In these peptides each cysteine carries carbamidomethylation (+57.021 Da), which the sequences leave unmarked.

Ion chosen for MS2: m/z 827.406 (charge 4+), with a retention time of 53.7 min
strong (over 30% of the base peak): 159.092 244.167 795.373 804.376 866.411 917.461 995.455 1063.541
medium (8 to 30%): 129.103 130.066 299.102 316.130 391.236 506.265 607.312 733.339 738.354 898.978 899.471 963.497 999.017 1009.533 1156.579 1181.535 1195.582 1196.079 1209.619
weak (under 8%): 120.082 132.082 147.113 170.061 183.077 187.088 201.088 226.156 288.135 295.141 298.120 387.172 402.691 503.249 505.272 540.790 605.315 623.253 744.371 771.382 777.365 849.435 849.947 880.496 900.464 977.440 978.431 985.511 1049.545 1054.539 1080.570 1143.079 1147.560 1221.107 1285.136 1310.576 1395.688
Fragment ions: 120.082 imm. F | 129.103 y1-H2O | 147.113 y1 | 159.092 imm. W | 183.077 internal EA-H2O | 201.088 internal EA | 226.156 y2-H2O | 244.167 y2 | 288.135 internal EW-CO | 298.120 internal EW-H2O | 316.130 internal EW | 391.236 y3 | 402.691 b8++ | 503.249 b5 | 506.265 y4 | 607.312 y5 | 733.339 b7 | 738.354 y6 | 744.371 b14++ | 771.382 b21+++ | 777.365 y7-H2O | 795.373 y7 | 804.376 b8 | 849.435 b16++ | 866.411 y8 | 898.978 b17++ | 917.461 b9 | 963.497 b18++ | 977.440 y9-H2O | 978.431 y9-NH3 | 995.455 y9 | 999.017 b19++ | 1054.539 b20-H2O++ | 1063.541 b20++ | 1156.579 b21++ | 1181.535 y10 | 1195.582 y21++ | 1196.079 y21++ iso1 | 1221.107 b22++ | 1285.136 b24++ | 1310.576 y11
Best match: KSASETEALPSETRPLVEAEWEAGMTDFPK
Match probability: 99%
Not ruled out: none found
Modifications: none
Calculated monoisotopic mass: 3305.5762 Da
Order taken from the database: K1-E5, T6-E7, P10-R14, P15-L16

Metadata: The sample comes from Homo sapiens. Digest: trypsin. MS/MS fragmentation: HCD.